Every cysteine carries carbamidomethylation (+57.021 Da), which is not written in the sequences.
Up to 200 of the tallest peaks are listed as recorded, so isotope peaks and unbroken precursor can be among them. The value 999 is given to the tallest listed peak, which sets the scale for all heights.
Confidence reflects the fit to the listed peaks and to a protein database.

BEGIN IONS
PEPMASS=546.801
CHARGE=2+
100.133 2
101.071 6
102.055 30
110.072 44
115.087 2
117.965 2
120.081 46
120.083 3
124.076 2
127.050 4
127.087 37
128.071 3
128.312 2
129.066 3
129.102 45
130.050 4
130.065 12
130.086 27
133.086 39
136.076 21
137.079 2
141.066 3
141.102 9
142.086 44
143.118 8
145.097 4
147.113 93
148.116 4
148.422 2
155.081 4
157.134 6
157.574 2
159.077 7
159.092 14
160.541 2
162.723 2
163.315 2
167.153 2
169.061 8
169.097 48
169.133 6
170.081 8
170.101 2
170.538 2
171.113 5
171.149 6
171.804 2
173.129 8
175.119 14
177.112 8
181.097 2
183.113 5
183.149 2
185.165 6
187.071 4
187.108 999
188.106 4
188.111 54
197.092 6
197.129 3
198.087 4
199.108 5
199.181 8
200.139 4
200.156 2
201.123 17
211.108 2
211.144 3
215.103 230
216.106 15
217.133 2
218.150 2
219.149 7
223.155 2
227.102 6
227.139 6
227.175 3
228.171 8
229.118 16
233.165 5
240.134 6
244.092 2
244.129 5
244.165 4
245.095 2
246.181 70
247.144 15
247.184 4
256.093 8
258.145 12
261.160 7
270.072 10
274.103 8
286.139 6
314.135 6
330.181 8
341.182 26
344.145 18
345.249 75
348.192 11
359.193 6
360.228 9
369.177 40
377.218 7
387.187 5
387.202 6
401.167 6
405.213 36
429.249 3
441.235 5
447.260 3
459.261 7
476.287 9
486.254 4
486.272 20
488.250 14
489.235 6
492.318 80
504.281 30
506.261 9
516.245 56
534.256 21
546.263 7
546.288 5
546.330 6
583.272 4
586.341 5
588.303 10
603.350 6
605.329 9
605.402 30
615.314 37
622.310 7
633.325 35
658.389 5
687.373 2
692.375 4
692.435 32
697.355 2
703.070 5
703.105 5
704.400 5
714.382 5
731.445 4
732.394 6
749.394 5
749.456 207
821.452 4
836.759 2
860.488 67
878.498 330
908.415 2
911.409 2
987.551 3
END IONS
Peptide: DVEGSLFVVK (firm)
Calculated mass: 1091.5863 Da | Explained intensity: 74% | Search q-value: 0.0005
Ion assignments: 102.055 = imm. E; 120.081 = imm. F; 129.102 = y1-H2O; 130.086 = y1-NH3; 147.113 = y1; 148.116 = y1 13C; 159.077 = internal EG-CO; 169.061 = internal EG-H2O; 173.129 = internal SL-CO; 183.113 = internal SL-H2O; 187.071 = internal EG; 187.108 = a2; 188.111 = a2 13C; 197.092 = b2-H2O; 201.123 = internal SL; 211.108 = internal VE-H2O; 215.103 = b2; 216.106 = b2 13C; 219.149 = internal FV-CO; 228.171 = y2-H2O; 229.118 = internal VE; 233.165 = internal LF-CO; 240.134 = internal GSL-H2O; 246.181 = y2; 247.144 = internal FV; 247.184 = y2 13C; 256.093 = internal EGS-H2O; 258.145 = internal GSL; 261.160 = internal LF; 274.103 = internal EGS; 286.139 = internal VEG; 330.181 = internal SLF-H2O; 344.145 = b3; 345.249 = y3; 348.192 = internal SLF; 360.228 = internal LFV; 387.187 = internal EGSL; 401.167 = b4; 405.213 = internal GSLF; 447.260 = internal SLFV; 492.318 = y4; 583.272 = b6-H2O; 605.402 = y5; 692.435 = y6; 731.445 = y7-H2O; 749.456 = y7; 860.488 = y8-H2O; 878.498 = y8

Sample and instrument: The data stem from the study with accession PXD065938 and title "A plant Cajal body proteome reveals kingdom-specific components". Source organism: Nicotiana benthamiana. The study isolates plant Cajal bodies from Nicotiana benthamiana leaves by fluorescence-activated nuclei and particle sorting of coilin-GFP-labelled particles and profiles them by label-free proteomics against nuclear input and negative-control samples. TurboID proximity labelling with Cajal body proteins as baits, against free TurboID, complements the isolated proteome. The deposited runs are search-engine peak list partitions, each pooling spectra from all samples of one experiment. Experimental condition: material: leaf; extract: streptavidin-enriched biotinylated proteins; treatment: biotin labelling; method: Q Exactive HF, top7; pooled peak list. Digestion of the proteins employed trypsin. Multiply charged fragments may be listed at their singly charged m/z, since the data were charge-deconvoluted.